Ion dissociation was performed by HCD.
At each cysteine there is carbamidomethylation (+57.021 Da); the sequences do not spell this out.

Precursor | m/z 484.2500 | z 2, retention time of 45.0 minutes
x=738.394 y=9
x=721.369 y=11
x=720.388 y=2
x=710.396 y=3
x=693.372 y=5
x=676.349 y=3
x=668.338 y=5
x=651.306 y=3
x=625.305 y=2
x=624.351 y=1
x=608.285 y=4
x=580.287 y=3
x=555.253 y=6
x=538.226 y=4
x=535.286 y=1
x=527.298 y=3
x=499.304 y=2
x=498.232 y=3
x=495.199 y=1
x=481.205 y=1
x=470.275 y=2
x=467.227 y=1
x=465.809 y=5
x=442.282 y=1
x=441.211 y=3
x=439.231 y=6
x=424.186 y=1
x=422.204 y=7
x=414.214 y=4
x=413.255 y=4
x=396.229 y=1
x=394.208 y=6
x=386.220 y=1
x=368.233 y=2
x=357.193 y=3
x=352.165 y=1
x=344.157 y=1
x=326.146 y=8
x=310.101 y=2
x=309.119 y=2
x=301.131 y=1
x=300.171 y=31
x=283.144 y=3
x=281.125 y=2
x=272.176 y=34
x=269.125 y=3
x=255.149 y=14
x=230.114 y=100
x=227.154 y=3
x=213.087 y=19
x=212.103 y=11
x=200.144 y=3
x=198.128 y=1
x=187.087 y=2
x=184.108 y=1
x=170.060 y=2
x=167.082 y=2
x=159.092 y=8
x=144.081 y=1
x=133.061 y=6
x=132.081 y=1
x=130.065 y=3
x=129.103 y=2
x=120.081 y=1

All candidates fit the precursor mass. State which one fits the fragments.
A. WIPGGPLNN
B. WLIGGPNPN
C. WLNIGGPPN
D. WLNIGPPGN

Choice B (WLIGGPNPN). Per candidate, the matched b and y ions number 3 for A, 13 for B, 8 for C and 6 for D.

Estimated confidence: 0.90
Assignments: y1 = 133.061, y2 = 230.114, y3 = 344.157, y4 = 441.211, y5 = 498.232, y6 = 555.253, y7 = 668.338, b2 = 300.171, b3 = 413.255, b4 = 470.275, b5 = 527.298, b6 = 624.351, b7 = 738.394, y2-18 = 212.103, y2-17 = 213.087, y3-18 = 326.146, y4-17 = 424.186, y5-17 = 481.205, y6-17 = 538.226, y7-17 = 651.306, b7-18 = 720.388, b7-17 = 721.369, a2 = 272.176, a4 = 442.282, a5 = 499.304, a7 = 710.396, internal GPN = 269.125, imm W = 159.092